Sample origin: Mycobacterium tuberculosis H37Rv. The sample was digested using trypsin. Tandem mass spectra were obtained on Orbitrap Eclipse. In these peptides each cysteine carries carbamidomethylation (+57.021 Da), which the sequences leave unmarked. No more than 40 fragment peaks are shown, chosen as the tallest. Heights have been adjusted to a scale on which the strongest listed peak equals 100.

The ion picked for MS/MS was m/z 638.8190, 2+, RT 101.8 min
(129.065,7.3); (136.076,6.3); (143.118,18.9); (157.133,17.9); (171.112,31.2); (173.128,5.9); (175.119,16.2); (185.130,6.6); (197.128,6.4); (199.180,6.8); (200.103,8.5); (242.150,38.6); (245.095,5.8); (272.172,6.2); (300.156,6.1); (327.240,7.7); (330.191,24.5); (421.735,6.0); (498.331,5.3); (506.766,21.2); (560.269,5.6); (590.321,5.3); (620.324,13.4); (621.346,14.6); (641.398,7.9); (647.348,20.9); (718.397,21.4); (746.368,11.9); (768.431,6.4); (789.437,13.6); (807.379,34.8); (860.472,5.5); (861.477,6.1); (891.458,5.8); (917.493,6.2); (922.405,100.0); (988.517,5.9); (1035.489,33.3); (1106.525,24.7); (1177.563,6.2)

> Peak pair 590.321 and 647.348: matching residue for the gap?
A gap of 57.027 fits glycine (G), residue mass 57.021.

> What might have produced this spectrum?
VAAIDCGTNSIR, probability 99%

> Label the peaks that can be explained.
* 922.405 = y8
* 242.150 = b3
* 807.379 = y7
* 1035.489 = y9
* 171.112 = b2
* 1106.525 = y10
* 647.348 = y6
* 143.118 = a2
* 157.133 = int AI-28
* 175.119 = y1
* 185.130 = int AI
* 1177.563 = y11
* 300.156 = int AID
* 590.321 = y5

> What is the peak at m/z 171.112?
m/z 171.112 = b2; the first 2 residues (VA), charge 1+.